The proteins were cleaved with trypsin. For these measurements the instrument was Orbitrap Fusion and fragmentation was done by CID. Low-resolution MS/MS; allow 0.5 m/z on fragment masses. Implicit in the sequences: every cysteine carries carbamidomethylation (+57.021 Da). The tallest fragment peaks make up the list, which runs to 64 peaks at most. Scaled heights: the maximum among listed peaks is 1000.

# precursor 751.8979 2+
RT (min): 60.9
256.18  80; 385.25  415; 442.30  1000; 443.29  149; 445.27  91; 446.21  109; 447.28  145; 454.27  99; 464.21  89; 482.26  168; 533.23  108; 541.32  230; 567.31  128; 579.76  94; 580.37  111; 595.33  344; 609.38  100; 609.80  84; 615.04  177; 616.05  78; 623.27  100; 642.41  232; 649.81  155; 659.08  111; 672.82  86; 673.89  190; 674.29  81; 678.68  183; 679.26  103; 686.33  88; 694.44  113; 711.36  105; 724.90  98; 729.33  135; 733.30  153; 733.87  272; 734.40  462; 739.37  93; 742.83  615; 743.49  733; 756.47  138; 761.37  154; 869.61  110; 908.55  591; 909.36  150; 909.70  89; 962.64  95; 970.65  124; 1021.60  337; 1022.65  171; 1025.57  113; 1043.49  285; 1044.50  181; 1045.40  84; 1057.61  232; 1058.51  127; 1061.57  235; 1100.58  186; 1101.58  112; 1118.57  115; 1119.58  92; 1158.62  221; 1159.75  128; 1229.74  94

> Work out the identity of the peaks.
y5: 447.28
y8: 761.37
y9: 908.55
y10: 1021.60
y11: 1158.62
y13^2: 673.89
b5: 482.26
b6: 595.33
b5-H2O: 464.21
a5: 454.27
a6: 567.31
precursor-H2O^2: 742.83
y9 M+1: 909.36
y10 M+1: 1022.65
y11 M+1: 1159.75

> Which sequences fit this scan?
GVTSHIFNTVGSGVK - 99%